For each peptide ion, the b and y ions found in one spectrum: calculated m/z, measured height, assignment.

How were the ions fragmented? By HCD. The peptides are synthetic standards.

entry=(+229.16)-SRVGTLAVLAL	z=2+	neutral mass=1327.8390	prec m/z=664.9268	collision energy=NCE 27
1126.715;3 [b9], 1013.630;6 [b8], 914.562;2 [b7], 599.379;100 [b10 2+], 563.861;79 [b9 2+]
507.319;28 [b8 2+], 506.829;2 [y10 2+], 457.785;4 [b7 2+], 422.266;1 [b6 2+], 316.223;4 [y3]
203.139;9 [y2], 132.102;2 [y1]

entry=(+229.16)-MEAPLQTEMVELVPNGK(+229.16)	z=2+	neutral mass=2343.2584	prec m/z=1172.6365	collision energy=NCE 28
1855.020;1 [y15], 1783.983;4 [y14], 1700.880;19 [b13], 1601.812;7 [b12], 1573.846;2 [y12]
1488.728;5 [b11], 1445.787;5 [y11], 1359.685;7 [b10], 1344.740;2 [y10], 1260.617;5 [b9]
1215.697;5 [y9], 1129.576;5 [b8], 1084.656;4 [y8], 1000.534;4 [b7], 985.588;8 [y7]
899.486;9 [b6], 856.545;7 [y6], 771.427;6 [b5], 743.461;13 [y5], 658.343;1 [b4]
644.393;100 [y4], 561.290;27 [b3], 490.253;13 [b2], 433.297;4 [y2], 376.276;3 [y1]
361.211;4 [b1]

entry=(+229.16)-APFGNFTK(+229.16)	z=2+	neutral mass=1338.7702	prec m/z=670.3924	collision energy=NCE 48
1039.577;11 [y7], 942.525;7 [y6], 863.461;2 [b6], 795.456;16 [y5], 738.435;6 [y4]
716.393;11 [b5], 624.392;17 [y3], 602.350;6 [b4], 545.328;8 [b3], 477.323;36 [y2]
398.260;10 [b2], 376.276;60 [y1], 301.207;100 [b1]

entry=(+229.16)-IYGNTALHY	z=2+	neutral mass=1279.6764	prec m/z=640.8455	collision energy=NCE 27
962.551;100 [b7], 938.437;4 [y8], 849.467;49 [b6], 778.430;10 [b5], 677.382;4 [b4]
604.309;1 [y5], 550.309;36 [b8 2+], 506.318;3 [b2], 503.261;2 [y4], 432.224;6 [y3]
343.254;4 [b1], 319.140;49 [y2]

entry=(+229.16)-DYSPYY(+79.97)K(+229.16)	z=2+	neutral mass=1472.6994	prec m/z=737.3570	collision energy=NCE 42
1129.517;4 [y6], 1098.438;2 [b6], 966.453;7 [y5], 879.422;27 [y4], 855.409;9 [b5]
782.369;7 [y3], 692.345;2 [b4], 619.305;14 [y2], 595.292;41 [b3], 508.260;37 [b2]
440.214;3 [y4 2+], 376.276;32 [y1], 345.197;100 [b1]

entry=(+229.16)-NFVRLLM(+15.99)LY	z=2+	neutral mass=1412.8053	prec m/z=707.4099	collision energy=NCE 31
1119.655;18 [b7], 1070.607;38 [y8], 972.619;30 [b6], 923.538;18 [y7], 859.535;24 [b5]
746.451;17 [b4], 616.873;100 [b8 2+], 590.350;39 [b3], 560.331;99 [b7 2+], 491.282;40 [b2]
486.813;44 [b6 2+], 442.201;25 [y3], 430.271;14 [b5 2+], 373.729;29 [b4 2+], 344.213;52 [b1]
295.165;43 [y2], 182.081;21 [y1]

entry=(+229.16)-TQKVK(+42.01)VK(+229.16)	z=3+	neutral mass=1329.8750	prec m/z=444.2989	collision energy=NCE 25
744.518;7 [y4], 686.440;9 [b4], 645.450;38 [y3], 587.371;19 [b3], 478.311;11 [b6 2+]
475.344;100 [y2], 428.776;44 [b5 2+], 376.276;89 [y1], 372.763;15 [y4 2+], 343.724;16 [b4 2+]
323.228;13 [y3 2+], 294.189;57 [b3 2+], 238.176;2 [y2 2+]

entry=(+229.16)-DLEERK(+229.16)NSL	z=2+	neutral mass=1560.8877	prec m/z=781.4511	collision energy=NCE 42
1343.768;4 [b7], 1217.705;37 [y8], 1104.621;20 [y7], 975.578;27 [y6], 872.468;20 [b5]
846.536;20 [y5], 715.904;20 [b8 2+], 690.435;31 [y4], 672.388;23 [b7 2+], 615.366;9 [b6 2+]
609.356;92 [y8 2+], 587.324;45 [b3], 552.814;35 [y7 2+], 488.293;33 [y6 2+], 458.281;32 [b2]
423.772;24 [y5 2+], 345.197;100 [b1]

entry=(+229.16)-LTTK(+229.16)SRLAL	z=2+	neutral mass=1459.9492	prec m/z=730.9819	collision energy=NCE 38
1258.825;7 [b7], 1118.709;81 [y8], 1017.662;25 [y7], 916.614;19 [y6], 665.435;60 [b8 2+]
629.916;26 [b7 2+], 573.374;100 [b6 2+], 559.858;12 [y8 2+], 559.356;24 [y5], 545.350;8 [b3]
509.335;10 [y7 2+], 495.323;5 [b5 2+], 472.324;12 [y4], 458.811;6 [y6 2+], 451.807;12 [b4 2+]
444.302;23 [b2], 343.254;80 [b1]

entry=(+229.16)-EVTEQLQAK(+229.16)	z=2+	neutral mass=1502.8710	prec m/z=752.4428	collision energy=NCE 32
1145.673;35 [y8], 1128.610;25 [b8], 1057.573;43 [b7], 1046.604;54 [y7], 945.557;25 [y6]
929.514;48 [b6], 816.430;59 [b5], 688.456;31 [y4], 688.371;44 [b4], 575.371;64 [y3]
559.329;38 [b3], 458.281;66 [b2], 447.313;72 [y2], 376.276;75 [y1], 359.213;100 [b1]

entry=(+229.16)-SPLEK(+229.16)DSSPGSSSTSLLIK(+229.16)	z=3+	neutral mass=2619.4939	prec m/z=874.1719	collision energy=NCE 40
1607.869;1 [y14], 1318.778;10 [y11], 1302.731;4 [b8], 1221.725;3 [y10], 1152.657;3 [y18 2+]
1128.667;9 [b6], 1077.672;3 [y8], 1010.036;4 [b16 2+], 990.640;4 [y7], 953.494;9 [b15 2+]
909.978;6 [b14 2+], 903.608;6 [y6], 859.454;8 [b13 2+], 815.938;6 [b12 2+], 802.560;11 [y5]
772.422;7 [b11 2+], 728.906;8 [b10 2+], 715.528;12 [y4], 656.382;17 [b4], 651.869;19 [b8 2+]
608.353;14 [b7 2+], 602.444;30 [y3], 564.837;54 [b6 2+], 527.339;10 [b3], 507.323;7 [b5 2+]
489.360;47 [y2], 376.276;100 [y1], 317.202;54 [b1]